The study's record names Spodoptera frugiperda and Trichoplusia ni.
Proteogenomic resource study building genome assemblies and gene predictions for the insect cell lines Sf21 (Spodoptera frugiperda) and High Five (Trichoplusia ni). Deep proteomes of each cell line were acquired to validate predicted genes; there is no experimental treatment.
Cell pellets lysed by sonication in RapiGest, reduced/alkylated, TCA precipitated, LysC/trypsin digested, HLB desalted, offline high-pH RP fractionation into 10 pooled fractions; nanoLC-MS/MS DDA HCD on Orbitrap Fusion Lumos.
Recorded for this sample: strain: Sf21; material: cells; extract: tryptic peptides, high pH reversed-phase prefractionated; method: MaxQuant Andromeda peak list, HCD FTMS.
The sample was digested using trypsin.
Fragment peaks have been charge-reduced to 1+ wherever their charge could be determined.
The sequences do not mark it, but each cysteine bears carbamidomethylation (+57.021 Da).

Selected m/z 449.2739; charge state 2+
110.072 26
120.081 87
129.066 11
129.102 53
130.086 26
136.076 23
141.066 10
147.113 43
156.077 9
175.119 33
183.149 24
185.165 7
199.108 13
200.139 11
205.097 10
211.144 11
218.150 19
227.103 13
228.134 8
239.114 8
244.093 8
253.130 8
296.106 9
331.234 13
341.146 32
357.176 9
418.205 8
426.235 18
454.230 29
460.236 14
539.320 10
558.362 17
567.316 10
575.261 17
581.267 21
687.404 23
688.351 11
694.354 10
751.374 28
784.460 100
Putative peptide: IPENILAK (confident, 98%)
Formula: C41H72N10O12 | Mass error: +0.1 ppm | Matched intensity: 53% | Cleavages seen: 7 of 7 | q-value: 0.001 | Residues whose order the peaks leave open: none
Peak identities:
y(1)	147.113
y(2)	218.150
y(3)	331.234
y(5)	558.362
y(6)	687.404
y(7)	784.460
b(2)	211.144
b(4)	454.230
b(5)	567.316
y(1)-H2O	129.102
y(1)-NH3	130.086
y(2)-H2O	200.139
a(2)	183.149
a(4)	426.235
a(5)	539.320
PEN internal	341.146
ENI internal	357.176